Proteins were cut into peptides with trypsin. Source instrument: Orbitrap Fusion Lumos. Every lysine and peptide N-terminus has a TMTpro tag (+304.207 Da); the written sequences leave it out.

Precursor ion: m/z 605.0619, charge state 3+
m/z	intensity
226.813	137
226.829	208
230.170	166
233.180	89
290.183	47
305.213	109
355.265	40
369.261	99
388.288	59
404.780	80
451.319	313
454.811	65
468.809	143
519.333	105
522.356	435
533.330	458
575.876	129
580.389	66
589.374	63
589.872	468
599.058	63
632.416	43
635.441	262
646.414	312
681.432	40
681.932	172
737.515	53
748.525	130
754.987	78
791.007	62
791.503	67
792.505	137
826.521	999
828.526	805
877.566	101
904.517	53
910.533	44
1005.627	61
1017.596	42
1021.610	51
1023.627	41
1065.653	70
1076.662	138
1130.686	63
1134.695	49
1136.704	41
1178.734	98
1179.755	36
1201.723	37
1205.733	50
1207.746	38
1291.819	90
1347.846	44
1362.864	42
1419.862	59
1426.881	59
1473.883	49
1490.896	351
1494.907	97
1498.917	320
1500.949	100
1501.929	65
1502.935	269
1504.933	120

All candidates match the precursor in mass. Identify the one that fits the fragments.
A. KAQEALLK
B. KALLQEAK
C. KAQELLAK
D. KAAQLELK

C: KAQELLAK. The b and y ion matches total 14 for A, 11 for B, 19 for C and 8 for D.

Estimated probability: 0.99
What each peak is:
589.872: b5^2+
533.330: b4^2+
522.356: y2
451.319: y1
646.414: b6^2+
635.441: y3
681.932: b7^2+
468.809: b3^2+
1076.662: y7
748.525: y4
305.213: tag ion
877.566: y5
369.261: b1^2+
1178.734: b5
1291.819: b6
404.780: b2^2+
1065.653: b4
599.058: parent-H2O^3+
1005.627: y6
737.515: b1
1362.864: b7